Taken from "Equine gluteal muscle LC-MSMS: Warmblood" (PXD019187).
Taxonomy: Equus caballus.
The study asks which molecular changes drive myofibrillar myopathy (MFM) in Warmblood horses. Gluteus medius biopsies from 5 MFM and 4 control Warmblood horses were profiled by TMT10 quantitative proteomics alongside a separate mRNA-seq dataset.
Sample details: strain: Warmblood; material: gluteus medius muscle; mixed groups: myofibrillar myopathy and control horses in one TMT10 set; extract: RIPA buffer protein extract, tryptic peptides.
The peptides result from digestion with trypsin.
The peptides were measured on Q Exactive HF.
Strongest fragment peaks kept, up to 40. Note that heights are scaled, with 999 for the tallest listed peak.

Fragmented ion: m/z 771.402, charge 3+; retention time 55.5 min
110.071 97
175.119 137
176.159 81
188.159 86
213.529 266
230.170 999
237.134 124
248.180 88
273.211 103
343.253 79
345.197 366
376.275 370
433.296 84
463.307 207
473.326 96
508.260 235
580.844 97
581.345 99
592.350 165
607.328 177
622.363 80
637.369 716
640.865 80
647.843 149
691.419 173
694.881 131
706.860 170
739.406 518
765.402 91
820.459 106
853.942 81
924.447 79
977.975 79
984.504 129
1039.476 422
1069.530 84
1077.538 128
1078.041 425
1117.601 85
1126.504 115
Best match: [+229.1629]-DYVSTEDSPRLEVESK[+229.1629]
Estimated probability: 99%
Molecular formula: C94[13C]8H164N22[15N]2O36
Matched intensity: 57%
Backbone bonds with an ion: 11 of 15
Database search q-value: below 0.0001
Protein match: Myomesin-1 (MYOM1, A0A9L0SLX0)
Species: Equus caballus
Precursor neutral mass: 2311.184 Da
Residues the ladder does not order: S4-E6, P9-L11
Fragment matches:
whole tag 230.170
b(1)+ 345.197
y(1)+ 376.275
y(2)+ 463.307
b(2)+ 508.260
y(3)+ 592.350
b(3)+ 607.328
y(9)++ 637.369
y(4)+ 691.419
y(10)++ 694.881
precursor-H2O+++ 765.402
y(5)+ 820.459
b(6)+ 924.447
y(15)++ 984.504
b(7)+ 1039.476
b(8)+ 1126.504